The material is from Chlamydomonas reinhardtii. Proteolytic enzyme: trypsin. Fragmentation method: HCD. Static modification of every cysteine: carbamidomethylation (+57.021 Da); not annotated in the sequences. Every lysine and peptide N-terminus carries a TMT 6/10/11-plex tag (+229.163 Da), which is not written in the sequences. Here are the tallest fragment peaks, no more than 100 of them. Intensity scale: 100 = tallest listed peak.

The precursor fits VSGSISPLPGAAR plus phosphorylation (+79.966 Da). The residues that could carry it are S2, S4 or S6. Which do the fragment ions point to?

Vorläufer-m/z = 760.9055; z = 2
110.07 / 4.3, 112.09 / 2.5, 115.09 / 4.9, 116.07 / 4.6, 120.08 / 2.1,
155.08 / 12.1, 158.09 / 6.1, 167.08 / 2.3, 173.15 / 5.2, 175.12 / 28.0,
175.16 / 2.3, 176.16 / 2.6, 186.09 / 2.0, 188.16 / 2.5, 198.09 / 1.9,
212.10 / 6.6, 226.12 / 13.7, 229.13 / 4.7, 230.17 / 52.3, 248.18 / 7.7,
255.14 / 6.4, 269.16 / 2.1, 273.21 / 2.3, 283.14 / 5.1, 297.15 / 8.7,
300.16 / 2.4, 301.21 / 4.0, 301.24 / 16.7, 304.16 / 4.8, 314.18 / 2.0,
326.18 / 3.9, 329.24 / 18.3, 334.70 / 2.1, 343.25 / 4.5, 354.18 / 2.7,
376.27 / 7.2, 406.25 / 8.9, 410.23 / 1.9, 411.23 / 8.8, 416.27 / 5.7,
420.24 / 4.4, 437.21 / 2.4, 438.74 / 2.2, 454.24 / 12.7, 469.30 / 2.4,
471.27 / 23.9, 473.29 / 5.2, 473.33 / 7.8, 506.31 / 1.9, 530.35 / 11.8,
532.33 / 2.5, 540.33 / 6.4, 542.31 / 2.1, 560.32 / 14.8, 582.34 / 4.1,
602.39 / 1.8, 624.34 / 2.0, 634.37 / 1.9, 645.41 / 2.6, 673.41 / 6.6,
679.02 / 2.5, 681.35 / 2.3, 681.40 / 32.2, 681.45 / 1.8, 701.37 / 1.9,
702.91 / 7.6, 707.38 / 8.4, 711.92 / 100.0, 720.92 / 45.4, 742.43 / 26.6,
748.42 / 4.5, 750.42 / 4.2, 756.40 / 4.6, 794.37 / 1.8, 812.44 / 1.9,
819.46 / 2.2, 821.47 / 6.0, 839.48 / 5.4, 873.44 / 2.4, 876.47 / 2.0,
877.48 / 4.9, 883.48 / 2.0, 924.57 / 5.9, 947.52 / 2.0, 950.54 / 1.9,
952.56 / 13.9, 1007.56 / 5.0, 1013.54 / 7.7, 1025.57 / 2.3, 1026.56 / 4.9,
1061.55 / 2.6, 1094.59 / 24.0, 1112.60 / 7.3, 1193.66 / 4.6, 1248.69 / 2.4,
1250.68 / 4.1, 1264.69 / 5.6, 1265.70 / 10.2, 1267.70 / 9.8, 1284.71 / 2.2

On the basis of b4+ at 560.32 and b5+ at 673.41, the site that fits is S6, not S4. S6 accounts for b2+ at 416.27, b4+ at 560.32 and b5+ at 673.41, which S2 cannot do. The modified residue is S6: VSGSIS[+79.9663]PLPGAAR.

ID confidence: very high, 99%
Assigned peaks: y1+ 175.12, y5+ 471.27, y7+ 681.40, b1+ 329.24, b2+ 416.27, b3+ 473.29, b4+ 560.32, b5+ 673.41, y1-NH3+ 158.09, y2-NH3+ 229.13, y3-NH3+ 300.16, y5-NH3+ 454.24, y8-H3PO4+ 750.42, y10-H3PO4+ 950.54, y11-H3PO4+ 1007.56, y12-H3PO4+ 1094.59, b4-H2O+ 542.31, b6-H3PO4+ 742.43, b7-H3PO4+ 839.48, b8-H3PO4+ 952.56, a1+ 301.24, a4+ 532.33, a5+ 645.41, precursor-H3PO4++ 711.92, int PG 155.08, int PGA 226.12, int PGAA 297.15, immonium R-NH3 112.09, cleaved tag 230.17